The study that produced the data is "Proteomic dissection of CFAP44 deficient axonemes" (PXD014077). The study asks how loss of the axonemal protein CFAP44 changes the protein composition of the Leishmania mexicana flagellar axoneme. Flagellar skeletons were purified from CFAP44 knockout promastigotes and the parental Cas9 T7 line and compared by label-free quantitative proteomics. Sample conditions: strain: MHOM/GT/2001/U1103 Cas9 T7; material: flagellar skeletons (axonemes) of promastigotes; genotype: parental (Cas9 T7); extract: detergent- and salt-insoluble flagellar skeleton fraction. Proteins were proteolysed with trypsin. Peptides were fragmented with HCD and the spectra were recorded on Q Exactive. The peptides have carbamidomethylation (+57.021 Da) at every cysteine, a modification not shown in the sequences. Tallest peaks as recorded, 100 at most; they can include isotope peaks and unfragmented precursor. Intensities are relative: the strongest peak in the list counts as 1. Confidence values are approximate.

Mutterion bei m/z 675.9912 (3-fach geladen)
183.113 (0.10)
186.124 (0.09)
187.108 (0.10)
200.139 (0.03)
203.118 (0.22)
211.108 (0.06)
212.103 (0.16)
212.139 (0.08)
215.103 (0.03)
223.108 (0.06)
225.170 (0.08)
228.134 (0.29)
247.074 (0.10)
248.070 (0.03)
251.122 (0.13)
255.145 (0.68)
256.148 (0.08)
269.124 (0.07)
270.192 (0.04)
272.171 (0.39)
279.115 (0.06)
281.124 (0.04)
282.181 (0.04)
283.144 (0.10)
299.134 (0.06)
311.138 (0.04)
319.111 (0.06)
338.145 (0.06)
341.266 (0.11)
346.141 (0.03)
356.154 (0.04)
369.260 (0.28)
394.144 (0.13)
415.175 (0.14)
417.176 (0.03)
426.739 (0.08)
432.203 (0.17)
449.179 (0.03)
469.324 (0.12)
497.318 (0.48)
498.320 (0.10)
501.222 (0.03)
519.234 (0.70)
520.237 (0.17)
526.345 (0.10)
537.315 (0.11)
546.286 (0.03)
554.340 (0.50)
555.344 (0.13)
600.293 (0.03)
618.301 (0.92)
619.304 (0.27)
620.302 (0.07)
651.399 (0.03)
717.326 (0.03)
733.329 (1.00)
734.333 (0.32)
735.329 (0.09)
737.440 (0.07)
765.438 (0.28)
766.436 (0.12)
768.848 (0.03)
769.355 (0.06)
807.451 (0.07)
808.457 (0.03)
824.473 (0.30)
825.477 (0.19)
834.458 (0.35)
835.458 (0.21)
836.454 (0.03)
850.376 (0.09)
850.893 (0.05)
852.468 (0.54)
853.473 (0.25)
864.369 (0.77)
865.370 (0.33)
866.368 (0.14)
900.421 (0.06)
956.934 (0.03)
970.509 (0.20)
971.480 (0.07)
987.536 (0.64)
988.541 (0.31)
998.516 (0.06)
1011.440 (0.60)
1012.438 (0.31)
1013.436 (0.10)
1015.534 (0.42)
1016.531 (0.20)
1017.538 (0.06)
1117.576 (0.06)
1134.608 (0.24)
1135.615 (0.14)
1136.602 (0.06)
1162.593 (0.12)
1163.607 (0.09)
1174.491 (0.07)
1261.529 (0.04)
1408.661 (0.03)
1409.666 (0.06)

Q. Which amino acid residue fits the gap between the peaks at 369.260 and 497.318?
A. With a residue mass of 128.059, glutamine (Q) matches the gap of 128.058.

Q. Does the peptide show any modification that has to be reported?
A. The answer is no.

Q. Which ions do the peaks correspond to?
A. 272.171 -> y2, 432.203 -> y3, 519.234 -> y4, 618.301 -> y5, 733.329 -> y6, 864.369 -> y7, 1011.440 -> y8, 1174.491 -> y9, 1261.529 -> y10, 270.192 -> b2, 369.260 -> b3, 497.318 -> b4, 554.340 -> b5, 651.399 -> b6, 765.438 -> b7, 852.468 -> b8, 426.739 -> b8^2, 1015.534 -> b9, 1162.593 -> b10, 1408.661 -> b12, 255.145 -> y2-NH3, 415.175 -> y3-NH3, 501.222 -> y4-H2O, 600.293 -> y5-H2O, 537.315 -> b5-NH3, 834.458 -> b8-H2O, 998.516 -> b9-NH3, 341.266 -> a3, 469.324 -> a4, 526.345 -> a5, 737.440 -> a7, 824.473 -> a8, 987.536 -> a9, 1134.608 -> a10, 187.108 -> int(VS), 200.139 -> int(VQ-CO), 212.103 -> int(PN), 215.103 -> int(DV), 228.134 -> int(VQ), 247.074 -> int(MD), 248.070 -> int(SC), 251.122 -> int(FM-CO), 269.124 -> int(GPN), 279.115 -> int(FM), 281.124 -> int(PNS-H2O), 283.144 -> int(YF-CO), 299.134 -> int(PNS), 311.138 -> int(YF), 346.141 -> int(MDV), 356.154 -> int(GPNS), 394.144 -> int(FMD), 256.148 -> y2-NH3+i, 498.320 -> b4+i, 520.237 -> y4+i, 555.344 -> b5+i, 619.304 -> y5+i, 620.302 -> y5+2i, 734.333 -> y6+i, 766.436 -> b7+i, 825.477 -> a8+i, 835.458 -> b8-H2O+i, 836.454 -> b8-H2O+2i, 853.473 -> b8+i, 865.370 -> y7+i, 866.368 -> y7+2i, 988.541 -> a9+i, 1012.438 -> y8+i, 1013.436 -> y8+2i, 1016.531 -> b9+i, 1017.538 -> b9+2i, 1135.615 -> a10+i

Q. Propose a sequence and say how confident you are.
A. RLVQGPNSYFMDVSCPR (99%)

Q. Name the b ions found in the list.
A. b2, b3, b4, b5, b6, b7, b8, b9, b10 and b12.

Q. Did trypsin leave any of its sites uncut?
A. After R1; 1 in total.

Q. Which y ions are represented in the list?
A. y2, y3, y4, y5, y6, y7, y8, y9 and y10.